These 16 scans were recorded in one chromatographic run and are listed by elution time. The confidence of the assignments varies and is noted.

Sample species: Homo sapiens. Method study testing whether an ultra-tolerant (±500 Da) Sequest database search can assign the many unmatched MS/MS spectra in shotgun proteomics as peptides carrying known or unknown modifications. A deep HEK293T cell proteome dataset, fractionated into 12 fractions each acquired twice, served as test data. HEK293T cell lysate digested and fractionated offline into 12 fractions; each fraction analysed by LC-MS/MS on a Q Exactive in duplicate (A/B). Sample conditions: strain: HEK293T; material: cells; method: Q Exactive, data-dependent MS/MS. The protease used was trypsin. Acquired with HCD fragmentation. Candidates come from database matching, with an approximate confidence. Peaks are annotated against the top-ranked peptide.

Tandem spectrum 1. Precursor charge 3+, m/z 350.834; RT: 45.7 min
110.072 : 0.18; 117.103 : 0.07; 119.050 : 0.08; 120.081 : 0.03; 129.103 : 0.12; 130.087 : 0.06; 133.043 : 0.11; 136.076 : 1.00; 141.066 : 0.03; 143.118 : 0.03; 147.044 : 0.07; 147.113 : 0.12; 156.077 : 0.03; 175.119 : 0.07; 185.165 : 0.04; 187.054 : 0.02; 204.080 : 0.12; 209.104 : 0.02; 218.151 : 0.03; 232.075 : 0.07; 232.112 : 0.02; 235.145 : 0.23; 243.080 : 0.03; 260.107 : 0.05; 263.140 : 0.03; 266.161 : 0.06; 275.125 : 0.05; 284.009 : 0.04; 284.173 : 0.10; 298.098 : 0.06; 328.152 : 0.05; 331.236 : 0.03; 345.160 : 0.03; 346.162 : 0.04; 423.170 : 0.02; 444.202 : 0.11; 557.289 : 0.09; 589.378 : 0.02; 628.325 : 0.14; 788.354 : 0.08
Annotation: immonium H 110.072; y1-H2O 129.103; y1-NH3 130.087; immonium C(cam) 133.043; immonium Y 136.076; y1 147.113; internal C(cam)A-CO 204.080; internal C(cam)A 232.075; internal VC(cam)-CO 232.112; a2 235.145; internal VC(cam) 260.107; b2 263.140; y2-H2O 266.161; y2 284.173; internal C(cam)H 298.098; parent-NH3+++ 345.160; b3 423.170; y3 444.202; y4 557.289; y5 628.325; y6 788.354
ID: YVC(cam)ALC(cam)HK, probability 0.99
Modifications: carbamidomethylation on C3 and carbamidomethylation on C6
Calculated mass: 1049.4787 Da
Precursor neutral mass: 1049.480 Da

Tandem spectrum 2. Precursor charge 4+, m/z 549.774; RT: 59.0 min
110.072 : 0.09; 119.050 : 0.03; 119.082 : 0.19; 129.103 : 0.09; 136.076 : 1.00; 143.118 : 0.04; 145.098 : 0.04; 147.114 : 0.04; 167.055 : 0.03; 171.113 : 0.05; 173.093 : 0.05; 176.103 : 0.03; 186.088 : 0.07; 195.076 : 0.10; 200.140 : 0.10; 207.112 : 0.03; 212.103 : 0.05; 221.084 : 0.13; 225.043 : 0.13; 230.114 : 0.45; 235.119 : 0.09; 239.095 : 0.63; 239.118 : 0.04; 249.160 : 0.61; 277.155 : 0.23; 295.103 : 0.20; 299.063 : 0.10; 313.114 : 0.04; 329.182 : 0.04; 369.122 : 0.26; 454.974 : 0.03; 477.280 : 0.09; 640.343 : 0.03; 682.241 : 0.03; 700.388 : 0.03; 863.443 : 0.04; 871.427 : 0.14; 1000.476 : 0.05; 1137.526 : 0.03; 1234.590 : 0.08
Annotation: immonium H 110.072; y1-H2O 129.103; immonium Y 136.076; internal VA-CO 143.118; internal AT-CO 145.098; y1 147.114; internal VA 171.113; internal AT 173.093; internal GQ 186.088; internal TQ-H2O 212.103; internal TQ 230.114; internal PH 235.119; a2 249.160; b2 277.155; internal TQV 329.182; y4 477.280; y5 640.343; y8 871.427; y9 1000.476; y10 1137.526; y11 1234.590
ID: YLTQVATGQPHEGSSYSSRK, probability 0.90
Modifications: none
Calculated mass: 2195.0607 Da
Precursor neutral mass: 2195.067 Da

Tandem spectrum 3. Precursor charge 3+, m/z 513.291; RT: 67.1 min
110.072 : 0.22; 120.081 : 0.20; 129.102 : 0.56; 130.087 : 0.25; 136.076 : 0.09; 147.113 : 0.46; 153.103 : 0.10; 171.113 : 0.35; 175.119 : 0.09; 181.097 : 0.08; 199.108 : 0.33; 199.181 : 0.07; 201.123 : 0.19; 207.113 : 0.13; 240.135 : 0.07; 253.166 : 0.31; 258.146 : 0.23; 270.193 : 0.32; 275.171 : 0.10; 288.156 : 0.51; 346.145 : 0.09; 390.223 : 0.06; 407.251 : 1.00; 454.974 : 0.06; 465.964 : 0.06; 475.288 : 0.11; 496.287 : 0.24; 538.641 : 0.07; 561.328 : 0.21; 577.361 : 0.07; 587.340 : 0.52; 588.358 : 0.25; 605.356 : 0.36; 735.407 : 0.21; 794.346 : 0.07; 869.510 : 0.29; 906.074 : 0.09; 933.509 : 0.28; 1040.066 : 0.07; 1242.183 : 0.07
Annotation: immonium H 110.072; y1-H2O 129.102; y1-NH3 130.087; y1 147.113; internal PT-CO 171.113; internal PT-H2O 181.097; internal PT 199.108; internal LS 201.123; b2-NH3 253.166; y2-NH3 258.146; b2 270.193; y2 275.171; internal PTM(ox) 346.145; b3-NH3 390.223; b3 407.251; y4 475.288; a5 577.361; b5-H2O 587.340; b5 605.356; y6 735.407; y8-CH4SO 869.510; y8 933.509
ID: LRHPTPTM(ox)LSIQK, probability 0.99
Modifications: oxidation on M8
Calculated mass: 1536.8446 Da
Precursor neutral mass: 1536.851 Da

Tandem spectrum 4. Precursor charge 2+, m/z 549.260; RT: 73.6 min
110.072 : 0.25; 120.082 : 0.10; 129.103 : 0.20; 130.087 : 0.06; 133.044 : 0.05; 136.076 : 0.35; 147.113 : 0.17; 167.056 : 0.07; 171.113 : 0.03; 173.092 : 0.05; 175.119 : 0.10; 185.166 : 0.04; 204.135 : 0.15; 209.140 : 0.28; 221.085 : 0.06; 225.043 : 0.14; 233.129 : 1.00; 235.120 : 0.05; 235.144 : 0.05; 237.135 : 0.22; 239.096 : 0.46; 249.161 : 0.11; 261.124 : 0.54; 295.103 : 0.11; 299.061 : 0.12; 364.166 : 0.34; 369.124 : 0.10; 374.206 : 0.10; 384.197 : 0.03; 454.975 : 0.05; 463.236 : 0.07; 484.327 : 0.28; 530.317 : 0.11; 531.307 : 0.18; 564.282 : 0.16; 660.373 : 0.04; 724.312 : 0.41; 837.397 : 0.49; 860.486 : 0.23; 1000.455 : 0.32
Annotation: y1-H2O 129.103; y1-NH3 130.087; immonium C(cam) 133.044; immonium Y 136.076; y1 147.113; y2 204.135; a2 233.129; b2 261.124; y3 364.166; b3 374.206; y4 463.236; y5 564.282; y6 724.312; y7 837.397; y8 1000.455
ID: PYIC(cam)TVC(cam)GK, probability 0.50; alternatively PYLC(cam)TVC(cam)GK, probability 0.50
Precursor neutral mass: 1096.505 Da

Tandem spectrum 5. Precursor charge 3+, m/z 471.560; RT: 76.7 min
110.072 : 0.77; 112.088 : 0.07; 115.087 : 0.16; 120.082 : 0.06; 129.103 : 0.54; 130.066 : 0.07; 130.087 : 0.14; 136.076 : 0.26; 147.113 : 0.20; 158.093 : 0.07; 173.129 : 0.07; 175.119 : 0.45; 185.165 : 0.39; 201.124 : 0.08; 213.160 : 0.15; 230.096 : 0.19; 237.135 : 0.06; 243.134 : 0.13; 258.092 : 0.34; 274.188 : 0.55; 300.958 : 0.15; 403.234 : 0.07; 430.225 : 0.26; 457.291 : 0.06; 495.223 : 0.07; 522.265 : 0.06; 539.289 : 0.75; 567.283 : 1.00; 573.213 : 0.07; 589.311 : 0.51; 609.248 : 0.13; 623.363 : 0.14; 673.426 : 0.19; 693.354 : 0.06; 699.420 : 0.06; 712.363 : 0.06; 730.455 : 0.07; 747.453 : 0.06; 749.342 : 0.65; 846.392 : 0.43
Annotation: immonium H 110.072; immonium R-NH3 112.088; y1-NH3 158.093; y1 175.119; internal PC(cam)-CO 230.096; internal PC(cam) 258.092; y2 274.188; y3 403.234; b3 430.225; a4 539.289; b4 567.283; internal PC(cam)WE 573.213; y4 589.311; y5 749.342; y6 846.392
ID: RLC(cam)HPC(cam)WEVR, probability 0.99
Modifications: carbamidomethylation on C3 and carbamidomethylation on C6
Calculated mass: 1411.6601 Da
Precursor neutral mass: 1411.658 Da

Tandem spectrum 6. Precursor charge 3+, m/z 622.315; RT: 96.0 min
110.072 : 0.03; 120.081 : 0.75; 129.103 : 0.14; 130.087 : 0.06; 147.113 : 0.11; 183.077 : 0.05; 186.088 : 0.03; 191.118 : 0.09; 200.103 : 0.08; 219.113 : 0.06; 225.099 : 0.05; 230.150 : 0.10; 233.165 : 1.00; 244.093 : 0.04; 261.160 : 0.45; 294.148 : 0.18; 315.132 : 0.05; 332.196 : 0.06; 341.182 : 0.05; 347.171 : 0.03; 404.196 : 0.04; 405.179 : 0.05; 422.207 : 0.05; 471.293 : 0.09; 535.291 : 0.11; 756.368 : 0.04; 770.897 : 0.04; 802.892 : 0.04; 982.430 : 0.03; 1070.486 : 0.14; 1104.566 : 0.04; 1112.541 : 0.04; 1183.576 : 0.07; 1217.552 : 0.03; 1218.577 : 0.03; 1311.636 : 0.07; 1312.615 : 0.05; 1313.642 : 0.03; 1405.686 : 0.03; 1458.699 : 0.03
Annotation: immonium F 120.081; y1-H2O 129.103; y1-NH3 130.087; y1 147.113; internal GQ 186.088; internal FA-CO 191.118; internal AQ 200.103; internal FA 219.113; y2-CH4SO 230.150; a2 233.165; internal QD 244.093; b2 261.160; y2 294.148; internal AQD 315.132; b3 332.196; internal FAQ 347.171; y3-H2O 404.196; y3-NH3 405.179; y3 422.207; y4-CH4SO 471.293; y4 535.291; y14++ 802.892; y9 1104.566; b12-H2O 1312.615; y12 1405.686
ID: IFAQDGEGQRIDIQM(ox)K, probability 0.99
Modifications: oxidation on M15
Calculated mass: 1863.9149 Da
Precursor neutral mass: 1863.923 Da

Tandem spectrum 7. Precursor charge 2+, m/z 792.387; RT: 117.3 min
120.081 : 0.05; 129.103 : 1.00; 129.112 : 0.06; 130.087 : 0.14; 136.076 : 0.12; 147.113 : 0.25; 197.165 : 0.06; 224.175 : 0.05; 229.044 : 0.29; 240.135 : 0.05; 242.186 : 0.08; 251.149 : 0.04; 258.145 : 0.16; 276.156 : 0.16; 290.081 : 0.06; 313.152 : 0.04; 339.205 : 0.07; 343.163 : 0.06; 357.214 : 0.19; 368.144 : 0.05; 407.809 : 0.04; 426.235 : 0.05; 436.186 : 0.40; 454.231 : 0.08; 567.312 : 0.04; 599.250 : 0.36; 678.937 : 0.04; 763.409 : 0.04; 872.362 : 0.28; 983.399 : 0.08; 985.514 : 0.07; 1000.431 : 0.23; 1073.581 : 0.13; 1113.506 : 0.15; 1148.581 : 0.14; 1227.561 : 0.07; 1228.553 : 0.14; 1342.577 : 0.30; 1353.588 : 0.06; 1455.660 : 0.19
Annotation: y1-H2O 129.103; y1-NH3 130.087; immonium Y 136.076; y1 147.113; b2-H2O 224.175; b2 242.186; y2-H2O 258.145; y2 276.156; internal C(cam)E 290.081; b3-H2O 339.205; internal LDN 343.163; b3 357.214; y3 436.186; b4-NH3 454.231; b5-NH3 567.312; y4 599.250; y6 872.362; y7-NH3 983.399; b8 985.514; y7 1000.431; y8 1113.506; b9 1148.581; y9 1227.561; y10 1342.577; y11 1455.660
ID: KLDNLQC(cam)LYC(cam)EK, probability 0.99
Modifications: carbamidomethylation on C7 and carbamidomethylation on C10
Calculated mass: 1582.7483 Da
Precursor neutral mass: 1582.759 Da

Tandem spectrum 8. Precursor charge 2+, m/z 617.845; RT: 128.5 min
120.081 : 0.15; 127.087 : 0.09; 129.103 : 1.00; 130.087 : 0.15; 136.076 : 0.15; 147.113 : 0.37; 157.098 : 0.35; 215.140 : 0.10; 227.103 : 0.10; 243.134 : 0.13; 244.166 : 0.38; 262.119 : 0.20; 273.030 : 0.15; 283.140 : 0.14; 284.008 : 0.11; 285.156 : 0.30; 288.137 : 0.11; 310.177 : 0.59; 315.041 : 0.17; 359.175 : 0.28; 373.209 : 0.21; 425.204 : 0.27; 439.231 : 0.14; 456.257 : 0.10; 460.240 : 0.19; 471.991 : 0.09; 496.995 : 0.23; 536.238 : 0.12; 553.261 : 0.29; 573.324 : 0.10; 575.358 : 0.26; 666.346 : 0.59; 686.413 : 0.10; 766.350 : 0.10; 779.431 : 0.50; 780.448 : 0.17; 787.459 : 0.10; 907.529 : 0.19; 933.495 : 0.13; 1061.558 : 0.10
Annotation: y1-H2O 129.103; y1-NH3 130.087; immonium Y 136.076; y1 147.113; y2 310.177; y3 425.204; b4-NH3 439.231; b4 456.257; y4-NH3 536.238; y4 553.261; y5 666.346; y6 779.431; y7 907.529
ID: (carb)-GVQKILQDYK, probability 0.50; alternatively GVQK(carb)ILQDYK, probability 0.50
Precursor neutral mass: 1233.675 Da
Probable co-eluting peptide: FRSPYDGNETLLSPEK (3+, m/z 618.31): y3 373.209; y4 460.240; y5 573.324; y6 686.413; b6 766.350; y7 787.459

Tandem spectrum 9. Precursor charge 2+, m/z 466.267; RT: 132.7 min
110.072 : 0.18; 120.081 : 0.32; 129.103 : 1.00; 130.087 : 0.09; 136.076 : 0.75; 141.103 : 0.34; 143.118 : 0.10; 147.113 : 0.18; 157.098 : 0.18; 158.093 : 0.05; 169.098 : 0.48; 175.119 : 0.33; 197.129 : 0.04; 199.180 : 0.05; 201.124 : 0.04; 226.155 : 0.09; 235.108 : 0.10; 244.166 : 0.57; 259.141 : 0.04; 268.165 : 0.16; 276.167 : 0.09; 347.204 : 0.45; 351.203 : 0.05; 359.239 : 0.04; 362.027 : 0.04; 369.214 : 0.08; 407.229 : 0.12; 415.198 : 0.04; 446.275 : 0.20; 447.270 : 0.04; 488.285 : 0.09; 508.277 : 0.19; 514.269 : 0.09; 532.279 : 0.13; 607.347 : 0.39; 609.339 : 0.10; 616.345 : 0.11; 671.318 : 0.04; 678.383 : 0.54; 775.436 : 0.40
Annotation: a1 129.103; y1-NH3 130.087; immonium Y 136.076; internal PA-CO 141.103; y1 147.113; b1 157.098; internal PA 169.098; internal VT 201.124; a2 226.155; y2 244.166; internal PAV 268.165; internal PAVT 369.214; y3 407.229; y4 508.277; internal PAVTY 532.279; y5 607.347; y6 678.383; y7 775.436
ID: (carb)-IPAVTYPK, probability 0.99
Modifications: carbamylation on the N-terminus
Calculated mass: 930.5175 Da
Precursor neutral mass: 930.519 Da

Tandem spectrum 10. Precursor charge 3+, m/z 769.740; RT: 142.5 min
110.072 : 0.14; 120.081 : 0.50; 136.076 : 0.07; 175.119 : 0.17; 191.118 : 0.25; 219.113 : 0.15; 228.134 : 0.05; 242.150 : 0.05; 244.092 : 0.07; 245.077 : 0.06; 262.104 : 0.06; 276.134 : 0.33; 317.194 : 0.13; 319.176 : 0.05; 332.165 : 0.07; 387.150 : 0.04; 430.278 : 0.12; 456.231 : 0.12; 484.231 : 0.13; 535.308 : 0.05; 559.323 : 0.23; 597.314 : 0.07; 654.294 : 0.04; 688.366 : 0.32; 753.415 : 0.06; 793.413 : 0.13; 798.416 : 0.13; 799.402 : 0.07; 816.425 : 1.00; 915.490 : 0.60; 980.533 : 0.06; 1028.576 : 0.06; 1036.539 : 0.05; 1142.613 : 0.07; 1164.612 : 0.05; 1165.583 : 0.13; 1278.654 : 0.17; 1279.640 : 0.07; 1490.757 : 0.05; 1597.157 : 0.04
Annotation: immonium H 110.072; immonium F 120.081; y1 175.119; a2 191.118; b2 219.113; internal NL 228.134; b3 276.134; y3 317.194; internal QEE 387.150; y4 430.278; b5 484.231; y5 559.323; b6 597.314; y6 688.366; b7 753.415; y7-H2O 798.416; y7-NH3 799.402; y7 816.425; y8 915.490; y17++ 980.533; y9 1028.576; b10 1036.539; y10 1142.613; b11 1164.612; b12 1278.654
ID: FAGAHLRPEGQNLVQEELAAR picked at isotope +1, probability 0.90
Modifications: none
Calculated mass: 2305.1927 Da
Precursor neutral mass: 2306.198 Da (M+1 peak)

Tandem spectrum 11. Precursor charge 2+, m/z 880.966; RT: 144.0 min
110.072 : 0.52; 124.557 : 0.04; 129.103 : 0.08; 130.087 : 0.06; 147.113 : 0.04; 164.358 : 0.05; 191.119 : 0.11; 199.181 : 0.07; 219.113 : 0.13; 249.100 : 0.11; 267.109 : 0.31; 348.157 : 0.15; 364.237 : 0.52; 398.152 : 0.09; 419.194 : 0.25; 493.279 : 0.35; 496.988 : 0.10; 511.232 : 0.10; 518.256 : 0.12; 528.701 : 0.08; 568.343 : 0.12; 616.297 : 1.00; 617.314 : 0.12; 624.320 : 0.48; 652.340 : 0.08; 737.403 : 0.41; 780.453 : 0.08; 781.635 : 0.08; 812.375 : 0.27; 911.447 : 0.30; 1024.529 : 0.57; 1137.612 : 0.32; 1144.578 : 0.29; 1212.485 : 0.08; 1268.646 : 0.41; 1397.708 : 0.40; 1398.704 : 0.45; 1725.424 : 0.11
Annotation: immonium H 110.072; y1-H2O 129.103; y1-NH3 130.087; y1 147.113; a2 199.181; internal HE-H2O 249.100; internal HE 267.109; b3 364.237; internal HEM 398.152; b4 493.279; internal LHEM 511.232; b5 624.320; y5 652.340; b6 737.403; y6 812.375; y7 911.447; y8 1024.529; y9 1137.612; y10 1268.646; y11 1397.708; y11 isotope 1398.704
ID: LLHEMILVC(cam)DAYRK, probability 0.99
Modifications: carbamidomethylation on C9
Calculated mass: 1759.9113 Da
Precursor neutral mass: 1759.917 Da

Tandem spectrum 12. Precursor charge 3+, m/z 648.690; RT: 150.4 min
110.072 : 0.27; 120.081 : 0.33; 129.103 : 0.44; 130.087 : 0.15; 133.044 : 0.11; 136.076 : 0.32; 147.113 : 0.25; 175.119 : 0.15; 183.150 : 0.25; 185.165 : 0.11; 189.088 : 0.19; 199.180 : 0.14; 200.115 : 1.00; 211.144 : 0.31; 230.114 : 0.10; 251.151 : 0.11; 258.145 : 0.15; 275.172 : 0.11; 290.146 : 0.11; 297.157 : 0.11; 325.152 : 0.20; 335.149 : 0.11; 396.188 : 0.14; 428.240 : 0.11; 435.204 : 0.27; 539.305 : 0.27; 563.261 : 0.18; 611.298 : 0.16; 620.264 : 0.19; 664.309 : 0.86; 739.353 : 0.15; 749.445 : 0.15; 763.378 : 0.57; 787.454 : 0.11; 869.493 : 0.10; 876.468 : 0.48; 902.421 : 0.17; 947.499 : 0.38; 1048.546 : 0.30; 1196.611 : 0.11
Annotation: immonium F 120.081; y1-H2O 129.103; y1-NH3 130.087; immonium C(cam) 133.044; y1 147.113; internal PL-CO 183.150; b1 200.115; internal PL 211.144; internal TQ 230.114; y2-NH3 258.145; y2 275.172; y3 435.204; b4 539.305; y4 563.261; y5 664.309; b6 749.445; y6 763.378; y7 876.468; y8 947.499; y9 1048.546
ID: (carb)-RPNKPLFTALVTQC(cam)QK, probability 0.99
Modifications: carbamylation on the N-terminus and carbamidomethylation on C14
Calculated mass: 1943.0411 Da
Precursor neutral mass: 1943.048 Da

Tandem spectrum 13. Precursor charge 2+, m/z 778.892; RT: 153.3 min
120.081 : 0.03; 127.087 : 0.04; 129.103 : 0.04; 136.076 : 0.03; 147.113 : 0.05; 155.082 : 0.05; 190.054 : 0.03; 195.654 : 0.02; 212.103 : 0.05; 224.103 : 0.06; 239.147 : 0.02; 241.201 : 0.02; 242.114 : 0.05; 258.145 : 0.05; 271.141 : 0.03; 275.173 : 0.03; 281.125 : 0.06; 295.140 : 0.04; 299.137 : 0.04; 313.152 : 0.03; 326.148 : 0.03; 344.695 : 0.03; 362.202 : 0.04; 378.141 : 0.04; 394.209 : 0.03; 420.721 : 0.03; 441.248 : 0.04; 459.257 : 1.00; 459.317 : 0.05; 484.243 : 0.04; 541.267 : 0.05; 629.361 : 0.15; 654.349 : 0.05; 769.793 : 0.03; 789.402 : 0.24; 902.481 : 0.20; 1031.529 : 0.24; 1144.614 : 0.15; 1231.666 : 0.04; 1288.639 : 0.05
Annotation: internal GP-CO 127.087; y1-H2O 129.103; y1 147.113; internal GP 155.082; internal GPG 212.103; internal PGS-H2O 224.103; internal PGS 242.114; y2-NH3 258.145; y2 275.173; internal PSQ-H2O 295.140; internal GPGS 299.137; internal PSQ 313.152; b4 326.148; y3 362.202; y4-H2O 441.248; y4 459.257; internal PGSLE 484.243; y6 629.361; y7 789.402; y8 902.481; y9 1031.529; y10 1144.614; y12 1288.639
ID: (carb)-AGPGSLELC(cam)GLPSQK, probability 0.99
Modifications: carbamylation on the N-terminus and carbamidomethylation on C9
Calculated mass: 1555.7664 Da
Precursor neutral mass: 1555.769 Da

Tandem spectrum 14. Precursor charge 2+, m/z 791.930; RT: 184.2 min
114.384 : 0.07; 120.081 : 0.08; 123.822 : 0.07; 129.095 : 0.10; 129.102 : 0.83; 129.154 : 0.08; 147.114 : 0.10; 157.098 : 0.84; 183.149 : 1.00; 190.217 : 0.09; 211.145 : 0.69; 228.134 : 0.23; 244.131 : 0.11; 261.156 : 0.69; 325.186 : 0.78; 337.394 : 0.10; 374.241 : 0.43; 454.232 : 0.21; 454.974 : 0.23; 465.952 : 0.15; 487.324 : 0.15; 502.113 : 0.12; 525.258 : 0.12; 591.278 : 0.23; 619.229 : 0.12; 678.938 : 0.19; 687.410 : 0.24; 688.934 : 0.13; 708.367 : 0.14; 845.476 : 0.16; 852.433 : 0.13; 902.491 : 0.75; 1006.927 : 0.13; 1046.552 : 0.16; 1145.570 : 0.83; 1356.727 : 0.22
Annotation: a1 129.102; y1 147.114; b1 157.098; internal PL-CO 183.149; internal PL 211.145; b2 228.134; y2-NH3 244.131; y2 261.156; b3 325.186; y3 374.241; internal PLNE 454.232; y4 487.324; y6 687.410; y8 845.476; y9 902.491; y11 1145.570
ID: (carb)-LAPLNEGGTAELLNK, probability 0.99
Modifications: carbamylation on the N-terminus
Calculated mass: 1581.8362 Da
Precursor neutral mass: 1581.845 Da

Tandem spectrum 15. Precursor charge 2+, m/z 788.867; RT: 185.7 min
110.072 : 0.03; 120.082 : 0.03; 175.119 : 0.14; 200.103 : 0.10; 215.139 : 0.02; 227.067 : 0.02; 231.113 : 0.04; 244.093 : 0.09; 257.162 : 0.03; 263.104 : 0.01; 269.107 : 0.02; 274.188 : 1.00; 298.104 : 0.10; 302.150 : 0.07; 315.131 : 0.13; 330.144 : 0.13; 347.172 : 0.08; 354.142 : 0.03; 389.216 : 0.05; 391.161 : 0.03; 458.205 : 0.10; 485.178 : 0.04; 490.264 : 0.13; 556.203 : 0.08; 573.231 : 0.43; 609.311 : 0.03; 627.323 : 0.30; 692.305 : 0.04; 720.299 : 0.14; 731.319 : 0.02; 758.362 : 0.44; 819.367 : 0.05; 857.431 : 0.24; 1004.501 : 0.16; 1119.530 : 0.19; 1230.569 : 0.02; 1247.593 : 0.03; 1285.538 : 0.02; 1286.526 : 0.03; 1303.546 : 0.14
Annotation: immonium H 110.072; immonium F 120.082; y1 175.119; internal AQ 200.103; a2 231.113; internal QD 244.093; y2-NH3 257.162; internal DF 263.104; internal MH 269.107; y2 274.188; a3 302.150; internal AQD 315.131; b3 330.144; internal FAQ 347.172; internal HTD 354.142; y3 389.216; internal QDF 391.161; b4 458.205; y4 490.264; b5-NH3 556.203; b5 573.231; y5-H2O 609.311; y5 627.323; a6 692.305; b6 720.299; y6 758.362; b7 819.367; y7 857.431; y8 1004.501; y9 1119.530; y10-NH3 1230.569; y10 1247.593; b11-H2O 1285.538; b11-NH3 1286.526; b11 1303.546
ID: (pyro)-QFAQDFVMHTDVR, probability 0.99
Modifications: cyclisation to pyroglutamate on the N-terminus
Calculated mass: 1575.7140 Da
Precursor neutral mass: 1575.719 Da

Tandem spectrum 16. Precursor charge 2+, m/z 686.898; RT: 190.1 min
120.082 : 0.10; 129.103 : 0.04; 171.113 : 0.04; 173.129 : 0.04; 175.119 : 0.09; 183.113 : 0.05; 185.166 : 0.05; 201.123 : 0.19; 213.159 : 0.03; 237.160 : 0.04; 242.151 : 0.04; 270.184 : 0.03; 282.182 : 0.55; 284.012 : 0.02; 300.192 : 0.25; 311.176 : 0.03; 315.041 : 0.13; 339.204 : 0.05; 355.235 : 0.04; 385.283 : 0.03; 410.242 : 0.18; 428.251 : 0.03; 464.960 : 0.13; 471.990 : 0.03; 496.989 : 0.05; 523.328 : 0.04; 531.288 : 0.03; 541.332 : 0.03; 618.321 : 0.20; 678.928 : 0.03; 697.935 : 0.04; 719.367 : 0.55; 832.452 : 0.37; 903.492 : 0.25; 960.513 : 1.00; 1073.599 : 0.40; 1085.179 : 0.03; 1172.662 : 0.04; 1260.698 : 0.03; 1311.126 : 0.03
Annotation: internal LG 171.113; a2 173.129; y1 175.119; b2-H2O 183.113; internal VL-CO 185.166; b2 201.123; internal VL 213.159; internal LGA 242.151; internal VLG 270.184; b3-H2O 282.182; b3 300.192; internal LGAI 355.235; b6-H2O 523.328; y4 531.288; b6 541.332; y5 618.321; y6 719.367; y7 832.452; y8 903.492; y9 960.513; y10 1073.599; y11 1172.662
ID: LSVLGAITSVQQ(deam)R, probability 0.55; alternatively LSVLGAITSVQ(deam)QR, probability 0.45
Precursor neutral mass: 1371.781 Da